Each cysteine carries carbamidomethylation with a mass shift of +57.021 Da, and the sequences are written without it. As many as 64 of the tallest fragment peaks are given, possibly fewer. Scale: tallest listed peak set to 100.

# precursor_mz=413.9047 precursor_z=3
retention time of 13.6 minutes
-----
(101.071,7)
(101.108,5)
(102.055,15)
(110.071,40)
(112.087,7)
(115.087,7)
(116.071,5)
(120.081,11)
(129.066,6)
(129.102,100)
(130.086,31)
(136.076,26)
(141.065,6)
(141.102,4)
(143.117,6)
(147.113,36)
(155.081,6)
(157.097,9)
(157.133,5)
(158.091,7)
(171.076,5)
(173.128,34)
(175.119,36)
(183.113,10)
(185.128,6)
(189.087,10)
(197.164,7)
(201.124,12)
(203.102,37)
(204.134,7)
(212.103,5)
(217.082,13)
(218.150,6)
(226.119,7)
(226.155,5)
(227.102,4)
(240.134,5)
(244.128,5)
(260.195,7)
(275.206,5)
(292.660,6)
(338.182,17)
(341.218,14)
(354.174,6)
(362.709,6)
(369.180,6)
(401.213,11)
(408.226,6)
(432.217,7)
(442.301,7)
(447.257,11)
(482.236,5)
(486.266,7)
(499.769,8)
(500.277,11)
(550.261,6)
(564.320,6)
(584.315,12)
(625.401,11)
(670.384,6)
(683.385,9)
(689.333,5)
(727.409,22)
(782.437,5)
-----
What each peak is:
147.11 → y(1) +K
218.15 → y(2) +A
447.26 → y(4) +TQ
584.32 → y(5) +H
292.66 → y(5)^2
683.39 → y(6) +V
499.77 → y(9)^2 +SEV
129.10 → y(1)-H2O
130.09 → y(1)-NH3
201.12 → y(2)-NH3
101.11 → a(1)
338.18 → int. VHT
101.07 → immonium Q
102.06 → immonium E
110.07 → immonium H
Likeliest peptide: KLSEVVHTQAK (very likely, 90%)
Molecular formula: C54H94N16O17 | Monoisotopic mass: 1238.6983 Da | Precursor error: -4.8 ppm | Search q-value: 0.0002 | Observed mass: 1238.692 Da | Order not fixed by the main ion series: K1-L2, S3-V5, T8-Q9

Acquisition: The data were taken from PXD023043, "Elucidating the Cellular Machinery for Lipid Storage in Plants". The origin of the sample is Nicotiana benthamiana. The sample: material: leaf GFP affinity capture eluate; extract: GFP-Trap pull-down, in-gel trypsin digest. The proteins were cleaved with trypsin. The data come from Q Exactive.